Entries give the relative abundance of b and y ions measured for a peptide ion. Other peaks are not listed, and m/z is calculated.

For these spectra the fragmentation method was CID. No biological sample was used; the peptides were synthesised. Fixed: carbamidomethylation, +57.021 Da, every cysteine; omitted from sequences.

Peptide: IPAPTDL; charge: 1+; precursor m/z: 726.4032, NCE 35
1) 247.129 -- 1 y2
2) 282.181 -- 4 b3
3) 348.177 -- 3 y3
4) 445.229 -- 100 y4
5) 480.282 -- 6 b5
6) 516.266 -- 20 y5
7) 595.309 -- 36 b6
8) 613.319 -- 43 y6

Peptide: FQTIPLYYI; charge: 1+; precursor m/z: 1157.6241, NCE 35
1) 458.229 -- 2 y3
2) 490.266 -- 1 b4
3) 668.365 -- 100 y5
4) 700.403 -- 4 b6
5) 781.449 -- 3 y6
6) 863.466 -- 13 b7
7) 882.497 -- 2 y7
8) 1026.530 -- 11 b8

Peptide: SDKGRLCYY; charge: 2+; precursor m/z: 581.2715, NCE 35
1) 182.081 -- 4 y1
2) 203.066 -- 3 b2
3) 329.188 -- 6 b6++
4) 331.161 -- 2 b3
5) 345.145 -- 18 y2
6) 388.183 -- 1 b4
7) 409.203 -- 8 b7++
8) 480.242 -- 100 y7++
9) 490.735 -- 75 b8++
10) 505.175 -- 5 y3
11) 537.755 -- 9 y8++
12) 544.284 -- 9 b5
13) 618.259 -- 2 y4
14) 657.368 -- 10 b6
15) 774.360 -- 3 y5
16) 817.398 -- 10 b7
17) 831.382 -- 44 y6
18) 959.477 -- 6 y7
19) 980.462 -- 8 b8

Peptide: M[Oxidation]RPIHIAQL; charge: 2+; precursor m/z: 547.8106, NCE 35
1) 260.160 -- 9 y2
2) 304.144 -- 5 b2
3) 326.173 -- 25 b5++
4) 331.198 -- 9 y3
5) 382.715 -- 18 b6++
6) 396.242 -- 3 y7++
7) 401.197 -- 1 b3
8) 418.234 -- 39 b7++
9) 444.282 -- 16 y4
10) 474.293 -- 8 y8++
11) 482.263 -- 100 b8++
12) 514.281 -- 47 b4
13) 581.341 -- 11 y5
14) 651.340 -- 28 b5
15) 694.425 -- 4 y6
16) 764.424 -- 45 b6
17) 791.477 -- 9 y7
18) 835.461 -- 43 b7

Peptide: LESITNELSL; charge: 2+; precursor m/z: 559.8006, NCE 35
1) 219.134 -- 100 y2
2) 243.134 -- 35 b2
3) 330.166 -- 12 b3
4) 332.218 -- 58 y3
5) 443.250 -- 42 b4
6) 461.261 -- 54 y4
7) 544.298 -- 65 b5
8) 575.304 -- 35 y5
9) 658.341 -- 46 b6
10) 676.351 -- 73 y6
11) 787.383 -- 50 b7
12) 789.435 -- 8 y7
13) 876.467 -- 8 y8
14) 900.467 -- 96 b8
15) 987.499 -- 81 b9
16) 1005.510 -- 8 y9

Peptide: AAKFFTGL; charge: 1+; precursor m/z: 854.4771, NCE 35
1) 271.176 -- 4 b3
2) 290.171 -- 2 y3
3) 418.245 -- 42 b4
4) 437.239 -- 7 y4
5) 565.313 -- 84 b5
6) 584.308 -- 14 y5
7) 666.361 -- 100 b6
8) 712.403 -- 44 y6
9) 723.382 -- 58 b7
10) 783.440 -- 34 y7

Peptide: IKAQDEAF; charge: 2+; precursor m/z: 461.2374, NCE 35
1) 166.086 -- 53 y1
2) 237.123 -- 17 y2
3) 242.186 -- 20 b2
4) 313.223 -- 2 b3
5) 366.166 -- 4 y3
6) 378.698 -- 12 b7++
7) 404.695 -- 1 y7++
8) 441.282 -- 22 b4
9) 481.193 -- 13 y4
10) 556.309 -- 10 b5
11) 609.251 -- 4 y5
12) 680.289 -- 38 y6
13) 685.352 -- 20 b6
14) 756.389 -- 100 b7
15) 808.384 -- 6 y7

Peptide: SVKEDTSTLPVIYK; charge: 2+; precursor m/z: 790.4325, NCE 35
1) 310.176 -- 12 y2
2) 315.203 -- 2 b3
3) 423.260 -- 8 y3
4) 424.703 -- 1 b8++
5) 444.245 -- 12 b4
6) 522.329 -- 1 y4
7) 559.272 -- 12 b5
8) 619.381 -- 45 y5
9) 660.320 -- 5 b6
10) 697.382 -- 100 y12++
11) 717.380 -- 2 b13++
12) 732.465 -- 12 y6
13) 746.917 -- 4 y13++
14) 747.352 -- 7 b7
15) 833.513 -- 14 y7
16) 848.400 -- 4 b8
17) 920.545 -- 24 y8
18) 961.484 -- 18 b9
19) 1021.593 -- 24 y9
20) 1136.620 -- 35 y10
21) 1157.605 -- 9 b11
22) 1265.662 -- 37 y11
23) 1270.689 -- 17 b12
24) 1393.757 -- 3 y12
25) 1433.752 -- 5 b13

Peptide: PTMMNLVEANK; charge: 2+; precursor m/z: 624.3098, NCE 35
1) 199.108 -- 10 b2
2) 261.156 -- 8 y2
3) 330.148 -- 14 b3
4) 332.193 -- 19 y3
5) 461.235 -- 51 y4
6) 525.260 -- 6 y9++
7) 560.304 -- 45 y5
8) 575.232 -- 9 b5
9) 575.783 -- 2 y10++
10) 673.388 -- 23 y6
11) 688.316 -- 17 b6
12) 787.431 -- 73 y7
13) 916.427 -- 13 b8
14) 918.471 -- 59 y8
15) 987.464 -- 9 b9
16) 1049.512 -- 100 y9
17) 1101.507 -- 7 b10
18) 1150.559 -- 32 y10

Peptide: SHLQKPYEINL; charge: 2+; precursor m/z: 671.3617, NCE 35
1) 225.098 -- 24 b2
2) 246.145 -- 10 y2
3) 338.182 -- 31 b3
4) 359.229 -- 6 y3
5) 438.745 -- 2 y7++
6) 466.241 -- 31 b4
7) 488.271 -- 1 y4
8) 492.251 -- 9 b8++
9) 548.793 -- 74 b9++
10) 559.316 -- 2 y9++
11) 594.336 -- 20 b5
12) 605.814 -- 100 b10++
13) 627.846 -- 9 y10++
14) 651.335 -- 2 y5
15) 691.389 -- 2 b6
16) 748.388 -- 29 y6
17) 854.452 -- 8 b7
18) 876.483 -- 28 y7
19) 983.495 -- 31 b8
20) 1004.541 -- 24 y8
21) 1096.579 -- 58 b9
22) 1117.625 -- 52 y9
23) 1210.621 -- 2 b10